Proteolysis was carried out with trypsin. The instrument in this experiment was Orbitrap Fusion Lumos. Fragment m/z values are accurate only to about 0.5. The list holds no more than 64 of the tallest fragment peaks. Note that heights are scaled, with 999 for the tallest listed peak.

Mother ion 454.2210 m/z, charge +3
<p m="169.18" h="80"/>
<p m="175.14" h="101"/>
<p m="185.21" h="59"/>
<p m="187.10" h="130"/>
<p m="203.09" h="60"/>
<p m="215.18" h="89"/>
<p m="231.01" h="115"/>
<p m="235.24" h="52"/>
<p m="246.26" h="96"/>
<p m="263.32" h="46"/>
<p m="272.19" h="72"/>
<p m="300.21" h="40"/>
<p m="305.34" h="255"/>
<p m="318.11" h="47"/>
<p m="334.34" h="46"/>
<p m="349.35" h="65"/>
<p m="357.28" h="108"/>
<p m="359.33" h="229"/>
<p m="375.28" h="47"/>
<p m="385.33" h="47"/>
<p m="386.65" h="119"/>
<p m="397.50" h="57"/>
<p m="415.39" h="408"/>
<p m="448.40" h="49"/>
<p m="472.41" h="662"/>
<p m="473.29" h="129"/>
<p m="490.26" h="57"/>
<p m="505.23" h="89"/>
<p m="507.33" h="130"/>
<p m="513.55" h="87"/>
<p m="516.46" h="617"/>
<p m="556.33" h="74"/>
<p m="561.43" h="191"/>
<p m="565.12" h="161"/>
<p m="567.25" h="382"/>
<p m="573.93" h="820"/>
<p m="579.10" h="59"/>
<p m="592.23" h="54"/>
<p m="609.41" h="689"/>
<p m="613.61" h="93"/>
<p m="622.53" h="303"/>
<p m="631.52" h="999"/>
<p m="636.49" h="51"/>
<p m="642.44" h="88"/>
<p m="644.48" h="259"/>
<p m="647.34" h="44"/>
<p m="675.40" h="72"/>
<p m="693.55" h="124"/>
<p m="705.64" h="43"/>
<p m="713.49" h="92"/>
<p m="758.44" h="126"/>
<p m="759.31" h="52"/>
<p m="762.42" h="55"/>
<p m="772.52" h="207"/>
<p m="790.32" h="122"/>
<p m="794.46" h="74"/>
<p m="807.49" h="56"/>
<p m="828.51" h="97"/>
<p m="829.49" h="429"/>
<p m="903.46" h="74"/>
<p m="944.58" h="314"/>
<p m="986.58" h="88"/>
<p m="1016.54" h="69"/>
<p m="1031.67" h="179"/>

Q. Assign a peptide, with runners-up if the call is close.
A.
1) VDDSDGYHLLAR (confidence 99%)

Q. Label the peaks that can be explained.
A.
| m/z | ion |
|---|---|
| 175.14 | y1 |
| 187.10 | a2 |
| 215.18 | b2 |
| 246.26 | y2 |
| 305.34 | y5²⁺ |
| 359.33 | y3 |
| 386.65 | y6²⁺ |
| 415.39 | y7²⁺ |
| 472.41 | y4 |
| 473.29 | y4 13C |
| 507.33 | y9-H2O²⁺ |
| 516.46 | y9²⁺ |
| 573.93 | y10²⁺ |
| 609.41 | y5 |
| 622.53 | y11-H2O²⁺ |
| 631.52 | y11²⁺ |
| 772.52 | y6 |
| 829.49 | y7 |
| 944.58 | y8 |
| 1031.67 | y9 |

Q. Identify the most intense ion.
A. Identity of m/z 631.52: y11²⁺ - the last 11 residues (DDSDGYHLLAR), charge 2+.

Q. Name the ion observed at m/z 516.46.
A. You are looking at y9²⁺ at m/z 516.46, which corresponds to the last 9 residues (SDGYHLLAR), charge 2+.